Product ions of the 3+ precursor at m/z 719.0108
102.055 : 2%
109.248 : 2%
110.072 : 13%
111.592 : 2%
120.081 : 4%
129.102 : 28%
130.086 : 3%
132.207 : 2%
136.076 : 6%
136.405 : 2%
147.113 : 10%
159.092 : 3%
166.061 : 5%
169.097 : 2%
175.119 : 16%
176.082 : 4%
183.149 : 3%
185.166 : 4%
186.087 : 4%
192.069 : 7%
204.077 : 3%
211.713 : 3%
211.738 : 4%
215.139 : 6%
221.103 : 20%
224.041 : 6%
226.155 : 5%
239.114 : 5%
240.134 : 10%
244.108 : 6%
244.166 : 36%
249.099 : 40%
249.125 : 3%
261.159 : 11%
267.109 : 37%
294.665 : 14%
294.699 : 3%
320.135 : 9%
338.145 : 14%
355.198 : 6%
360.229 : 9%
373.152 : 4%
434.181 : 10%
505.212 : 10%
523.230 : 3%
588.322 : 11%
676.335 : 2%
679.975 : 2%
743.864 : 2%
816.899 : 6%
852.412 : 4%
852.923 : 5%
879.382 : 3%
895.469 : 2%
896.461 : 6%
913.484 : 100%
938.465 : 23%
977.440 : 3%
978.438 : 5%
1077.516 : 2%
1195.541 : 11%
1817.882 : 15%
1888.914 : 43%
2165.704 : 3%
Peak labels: [(175.119, "y1 +R"), (588.322, "y4 +QRE"), (294.665, "y4(2+)"), (913.484, "y7 +PID"), (816.899, "y13(2+)"), (852.412, "y14(2+) +A"), (1817.882, "y15 +N"), (1888.914, "y16 +A"), (267.109, "b2 +EH"), (338.145, "b3 +A"), (523.230, "b5 +NA"), (895.469, "y7-H2O"), (896.461, "y7-NH3"), (249.099, "b2-H2O"), (320.135, "b3-H2O"), (434.181, "b4-H2O"), (505.212, "b5-H2O"), (102.055, "a1"), (239.114, "a2"), (186.087, "internal AN"), (249.125, "internal FT"), (110.072, "immonium H"), (120.081, "immonium F")]
Assignment: EHANAFTELNDPIDQRER
Match confidence: 0.90
Molecular formula: C90H139N29O33
Mass error: +0.7 ppm
Intensity explained: 57%
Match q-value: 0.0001
Protein's organism: Bacillus subtilis
Measured neutral mass: 2154.011 Da
Stretches of unproven order: E1-H2, F6-D11, P12-D14, Q15-E17

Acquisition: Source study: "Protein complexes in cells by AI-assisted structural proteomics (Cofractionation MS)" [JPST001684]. Organism of origin: Bacillus subtilis subsp. subtilis str. 168. Conditions of this sample: strain: 168. Proteins were cut into peptides with trypsin. Spectra from Q Exactive.